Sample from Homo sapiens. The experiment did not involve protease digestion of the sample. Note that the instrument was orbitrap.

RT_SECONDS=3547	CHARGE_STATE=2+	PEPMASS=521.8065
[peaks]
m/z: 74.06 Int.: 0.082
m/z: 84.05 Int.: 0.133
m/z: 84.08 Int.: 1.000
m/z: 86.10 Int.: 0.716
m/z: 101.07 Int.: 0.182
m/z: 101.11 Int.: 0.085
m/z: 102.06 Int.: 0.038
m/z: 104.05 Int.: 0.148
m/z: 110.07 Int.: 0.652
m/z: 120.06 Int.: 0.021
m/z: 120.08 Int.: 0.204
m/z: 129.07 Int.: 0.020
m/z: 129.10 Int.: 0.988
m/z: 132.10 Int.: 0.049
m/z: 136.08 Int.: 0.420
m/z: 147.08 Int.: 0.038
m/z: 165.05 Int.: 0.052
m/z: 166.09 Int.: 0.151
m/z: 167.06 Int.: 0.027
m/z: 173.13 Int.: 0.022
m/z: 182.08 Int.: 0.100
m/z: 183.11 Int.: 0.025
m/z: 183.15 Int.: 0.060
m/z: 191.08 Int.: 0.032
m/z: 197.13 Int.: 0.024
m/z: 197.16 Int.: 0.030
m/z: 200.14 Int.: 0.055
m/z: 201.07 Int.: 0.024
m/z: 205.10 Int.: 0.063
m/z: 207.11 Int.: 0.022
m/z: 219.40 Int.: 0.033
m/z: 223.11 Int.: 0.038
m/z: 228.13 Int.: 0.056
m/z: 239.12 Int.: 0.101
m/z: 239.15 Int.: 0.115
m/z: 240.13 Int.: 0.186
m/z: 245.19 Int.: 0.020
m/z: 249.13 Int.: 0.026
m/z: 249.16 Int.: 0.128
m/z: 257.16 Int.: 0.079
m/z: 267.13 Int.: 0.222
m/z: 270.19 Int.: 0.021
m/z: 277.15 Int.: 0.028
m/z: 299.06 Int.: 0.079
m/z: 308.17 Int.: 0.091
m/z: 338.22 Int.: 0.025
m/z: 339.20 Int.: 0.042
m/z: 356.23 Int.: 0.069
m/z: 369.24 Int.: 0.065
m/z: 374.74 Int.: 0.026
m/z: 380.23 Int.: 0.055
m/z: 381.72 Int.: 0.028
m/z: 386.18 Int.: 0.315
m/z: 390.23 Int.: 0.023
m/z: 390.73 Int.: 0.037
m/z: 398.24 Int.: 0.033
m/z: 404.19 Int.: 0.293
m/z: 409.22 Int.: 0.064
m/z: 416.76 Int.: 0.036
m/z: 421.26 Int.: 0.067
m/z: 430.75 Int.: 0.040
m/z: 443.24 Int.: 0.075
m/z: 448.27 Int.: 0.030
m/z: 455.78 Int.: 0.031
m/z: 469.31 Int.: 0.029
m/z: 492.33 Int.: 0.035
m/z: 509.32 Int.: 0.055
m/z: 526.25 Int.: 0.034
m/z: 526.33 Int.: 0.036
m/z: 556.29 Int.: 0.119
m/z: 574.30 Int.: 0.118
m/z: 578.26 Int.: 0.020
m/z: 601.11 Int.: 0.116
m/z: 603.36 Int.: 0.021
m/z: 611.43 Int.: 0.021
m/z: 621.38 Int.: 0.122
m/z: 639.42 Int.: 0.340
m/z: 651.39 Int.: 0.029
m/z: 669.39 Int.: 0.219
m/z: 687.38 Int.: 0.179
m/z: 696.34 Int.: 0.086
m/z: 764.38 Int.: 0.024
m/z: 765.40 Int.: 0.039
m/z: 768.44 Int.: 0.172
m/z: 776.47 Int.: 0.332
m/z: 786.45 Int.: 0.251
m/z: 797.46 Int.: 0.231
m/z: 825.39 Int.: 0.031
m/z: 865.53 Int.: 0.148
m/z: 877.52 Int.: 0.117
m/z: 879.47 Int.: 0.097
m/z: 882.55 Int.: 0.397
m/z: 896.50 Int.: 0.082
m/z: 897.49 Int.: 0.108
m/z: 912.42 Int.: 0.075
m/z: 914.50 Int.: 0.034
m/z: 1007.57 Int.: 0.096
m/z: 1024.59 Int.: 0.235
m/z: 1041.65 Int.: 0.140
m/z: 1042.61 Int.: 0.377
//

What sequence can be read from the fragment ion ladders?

The precursor ion at m/z 521.8065 carries charge 2+, so its neutral mass is 1041.598 Da.

Reading the y ions from the C-terminus, with water plus a proton (19.018) as the start:
y1 166.09: +147.07 = F
y2 267.13: +101.04 = T
y3 404.19: +137.06 = H
y5 574.30: +170.11 = a gap that fits A + V, or G + L/I (order open)
y6 687.38: +113.08 = L/I
y7 786.45: +99.07 = V
y8 914.50: +128.05 = Q
From the last y ion to the intact peptide (MH+): 128.11 = K

With a proton (1.007) as the starting point, the b ladder from the N-terminus reads:
b2 257.16: +256.15 = a gap that fits K + Q (order open)
b3 356.23: +99.07 = V
b4 469.31: +113.08 = L/I
b5 526.33: +57.02 = G
b6 639.42: +113.09 = L/I
b7 776.47: +137.05 = H
b8 877.52: +101.05 = T
Beyond the last b ion, up to the whole peptide (MH+, less water): 147.08 = F

The peptide comes out as KQVIGIHTF, calculated mass 1041.597 Da. Caveat: nothing in these steps tells L from I.

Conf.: 0.99
Explained peaks: [(84.08, "Imm-K-NH3"), (86.10, "Imm-L/I"), (110.07, "Imm-H"), (639.42, "b6"), (776.47, "b7"), (386.18, "y3-H2O"), (404.19, "y3"), (786.45, "y7"), (267.13, "y2"), (120.08, "Imm-F"), (240.13, "b2-NH3"), (101.07, "Imm-Q"), (687.38, "y6"), (768.44, "y7-H2O"), (166.09, "y1"), (84.05, "Imm-Q-NH3"), (556.29, "y5-H2O"), (574.30, "y5"), (877.52, "b8"), (239.15, "b2-H2O"), (897.49, "y8-NH3"), (239.12, "int. HT"), (308.17, "int. GIH"), (101.11, "a1"), (74.06, "Imm-T"), (896.50, "y8-H2O"), (257.16, "b2"), (356.23, "b3"), (421.26, "int. IGIH"), (409.22, "int. GIHT"), (228.13, "int. QV"), (380.23, "b7-NH3++"), (200.14, "int. QV-CO"), (339.20, "b3-NH3"), (430.75, "b8-NH3++"), (526.33, "b5"), (914.50, "y8"), (398.24, "int. QVIG"), (469.31, "b4"), (249.13, "y2-H2O"), (338.22, "b3-H2O")]